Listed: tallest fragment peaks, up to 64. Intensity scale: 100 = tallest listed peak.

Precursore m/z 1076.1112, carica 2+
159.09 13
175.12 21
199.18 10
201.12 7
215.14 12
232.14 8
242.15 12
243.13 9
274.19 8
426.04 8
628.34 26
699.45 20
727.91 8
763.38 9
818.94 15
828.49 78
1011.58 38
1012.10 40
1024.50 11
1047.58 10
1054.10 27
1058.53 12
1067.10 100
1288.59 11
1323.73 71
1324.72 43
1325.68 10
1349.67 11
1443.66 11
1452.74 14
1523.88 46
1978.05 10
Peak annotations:
m/z 175.12: y1
m/z 232.14: y2
m/z 699.45: y7
m/z 828.49: y8
m/z 1523.88: y15
m/z 1011.58: y20^2
m/z 243.13: b2
m/z 628.34: b6
m/z 1323.73: b13
m/z 1452.74: b14
m/z 818.94: b16^2
m/z 215.14: a2
m/z 1067.10: parent-H2O^2
m/z 201.12: int. VT
Best candidate: EITAGRPVTGILDELAAIVGR
Probability: 90%
Calculated mass: 2150.2059 Da; Explained intensity: 64%; Source protein: Lipoprotein (BATR1942_05175, A0ABN3Z962); Location: 138-158; Residues the ladder does not order: T3-R6, P7-D13, L15-A16, A17-V19

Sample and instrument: Source species: Bacillus atrophaeus ATCC 9372. The sample: strain: ATCC 9372; material: spores; extract: SDS-PAGE single band, trypsin digest. Proteins were digested with trypsin. Data acquired on Q Exactive HF.